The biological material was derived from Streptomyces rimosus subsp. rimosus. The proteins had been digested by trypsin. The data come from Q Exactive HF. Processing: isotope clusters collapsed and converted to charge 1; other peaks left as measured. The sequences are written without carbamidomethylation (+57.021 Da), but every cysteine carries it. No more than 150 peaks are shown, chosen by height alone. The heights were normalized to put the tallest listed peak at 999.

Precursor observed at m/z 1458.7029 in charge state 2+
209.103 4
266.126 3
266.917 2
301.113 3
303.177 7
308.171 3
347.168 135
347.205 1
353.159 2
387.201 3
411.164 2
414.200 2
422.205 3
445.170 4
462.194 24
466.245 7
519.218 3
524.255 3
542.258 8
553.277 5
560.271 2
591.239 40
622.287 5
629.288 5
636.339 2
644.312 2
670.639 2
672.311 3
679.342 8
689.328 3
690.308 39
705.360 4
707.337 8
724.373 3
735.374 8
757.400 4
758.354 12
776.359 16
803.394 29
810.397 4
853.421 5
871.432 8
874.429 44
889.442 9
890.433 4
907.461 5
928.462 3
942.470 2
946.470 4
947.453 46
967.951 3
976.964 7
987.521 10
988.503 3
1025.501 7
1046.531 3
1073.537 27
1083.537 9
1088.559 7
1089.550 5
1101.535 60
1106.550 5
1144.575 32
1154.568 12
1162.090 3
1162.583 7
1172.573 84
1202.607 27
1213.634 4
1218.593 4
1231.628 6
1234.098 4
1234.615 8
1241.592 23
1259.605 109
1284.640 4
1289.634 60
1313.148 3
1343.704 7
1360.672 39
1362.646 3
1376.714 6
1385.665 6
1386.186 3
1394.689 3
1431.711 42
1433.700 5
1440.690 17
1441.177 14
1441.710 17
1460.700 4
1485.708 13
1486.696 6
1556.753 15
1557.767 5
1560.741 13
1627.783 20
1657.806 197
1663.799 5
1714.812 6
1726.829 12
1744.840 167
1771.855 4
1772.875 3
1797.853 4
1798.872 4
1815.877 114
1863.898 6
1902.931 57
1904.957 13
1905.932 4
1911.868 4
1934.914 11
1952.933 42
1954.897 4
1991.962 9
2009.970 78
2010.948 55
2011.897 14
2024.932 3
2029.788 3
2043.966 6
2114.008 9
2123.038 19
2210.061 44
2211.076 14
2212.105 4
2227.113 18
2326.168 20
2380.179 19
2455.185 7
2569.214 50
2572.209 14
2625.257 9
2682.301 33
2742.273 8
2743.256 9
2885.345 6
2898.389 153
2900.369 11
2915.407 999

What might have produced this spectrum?
FSGGTSGLSIGHASPEAASGGTIALVEDGDR
Reliability: confident, 99%
Other candidates: none

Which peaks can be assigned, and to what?
mz,ion
209.103,HA internal
266.126,GHA internal
308.171,IGH internal
347.168,y3
353.159,GHAS internal
445.170,y4-NH3
462.194,y4
519.218,b6-H2O
591.239,y5
679.342,a8
689.328,b8-H2O
690.308,y6
707.337,b8
776.359,b9-H2O
803.394,y7
874.429,y8
889.442,b10-H2O
907.461,b10
946.470,b11-H2O
976.964,y20^2+
987.521,y9
1073.537,a12
1083.537,b12-H2O
1088.559,y10
1101.535,b12
1144.575,a13
1154.568,b13-H2O
1162.090,y24^2+
1162.583,y24^2+ isotope
1172.573,b13
1202.607,y12
1234.098,y26^2+
1241.592,b14-H2O
1259.605,b14
1284.640,y27^2+
1289.634,y13
1313.148,y28^2+
1360.672,y14
1362.646,b30-H2O^2+
1431.711,y15
1485.708,b16
1556.753,b17
1557.767,b17 isotope
1560.741,y16
1627.783,b18
1657.806,y17
1714.812,b19
1726.829,y18-H2O
1744.840,y18
1797.853,y19-H2O
1815.877,y19
1911.868,b22-H2O
1934.914,y20-H2O
1952.933,y20
1991.962,y21-H2O
2009.970,y21
2114.008,b24
2123.038,y22
2210.061,y23
2211.076,y23 isotope
2227.113,b25
2326.168,b26
2380.179,y25
2625.257,y28
2682.301,y29
2742.273,b30
2743.256,b30 isotope

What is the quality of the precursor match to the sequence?
We calculate m/z 1458.7021, so the error is +0.5 ppm.

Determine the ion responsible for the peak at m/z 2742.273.
At m/z 2742.273: b30, corresponding to the first 30 residues (FSGGTSGLSIGHASPEAASGGTIALVEDGD), charge 1+.

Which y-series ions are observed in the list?
y3, y4, y5, y6, y7, y8, y9, y10, y12, y13, y14, y15, y16, y17, y18, y19, y20, y21, y22, y23, y24, y25, y26, y27, y28 and y29.

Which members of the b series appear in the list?
b8, b10, b12, b13, b14, b16, b17, b18, b19, b24, b25, b26 and b30.